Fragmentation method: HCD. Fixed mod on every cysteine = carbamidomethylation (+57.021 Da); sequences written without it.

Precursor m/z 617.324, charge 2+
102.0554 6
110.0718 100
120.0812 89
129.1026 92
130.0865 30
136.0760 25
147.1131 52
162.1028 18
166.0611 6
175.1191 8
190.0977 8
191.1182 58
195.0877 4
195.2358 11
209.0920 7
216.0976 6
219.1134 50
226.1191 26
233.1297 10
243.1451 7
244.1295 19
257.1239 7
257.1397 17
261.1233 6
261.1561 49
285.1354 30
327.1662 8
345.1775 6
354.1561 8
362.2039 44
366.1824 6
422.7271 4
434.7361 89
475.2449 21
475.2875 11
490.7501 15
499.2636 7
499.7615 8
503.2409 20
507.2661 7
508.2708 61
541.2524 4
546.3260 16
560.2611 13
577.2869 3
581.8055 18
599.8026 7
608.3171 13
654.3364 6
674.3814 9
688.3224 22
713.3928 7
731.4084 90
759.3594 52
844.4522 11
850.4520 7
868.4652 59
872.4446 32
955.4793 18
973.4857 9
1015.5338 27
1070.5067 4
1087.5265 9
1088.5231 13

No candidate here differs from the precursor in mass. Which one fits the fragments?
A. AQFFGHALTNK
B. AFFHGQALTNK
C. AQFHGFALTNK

AFFHGQALTNK, candidate B. A count of matched b and y ions gives 11 for A, 21 for B and 12 for C.

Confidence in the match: 0.99
Peaks accounted for: imm(H) at 110.0718, imm(F) at 120.0812, y1-H2O at 129.1026, y1-NH3 at 130.0865, y1 at 147.1131, a2 at 191.1182, int(HG) at 195.0877, int(TN) at 216.0976, b2 at 219.1134, y2-H2O at 243.1451, y2-NH3 at 244.1295, int(GQA) at 257.1239, int(FH-CO) at 257.1397, y2 at 261.1561, int(FH) at 285.1354, y3-NH3 at 345.1775, y3 at 362.2039, b3 at 366.1824, y8 2+ at 434.7361, a4 at 475.2449, y4 at 475.2875, y9-H2O 2+ at 499.2636, y9-NH3 2+ at 499.7615, b4 at 503.2409, y9 2+ at 508.2708, y5 at 546.3260, b5 at 560.2611, y10 2+ at 581.8055, precursor-H2O 2+ at 608.3171, y6 at 674.3814, b6 at 688.3224, y7-H2O at 713.3928, y7 at 731.4084, b7 at 759.3594, a8 at 844.4522, y8-H2O at 850.4520, y8 at 868.4652, b8 at 872.4446, b9-H2O at 955.4793, b9 at 973.4857, y9 at 1015.5338, b10-NH3 at 1070.5067, b10 at 1087.5265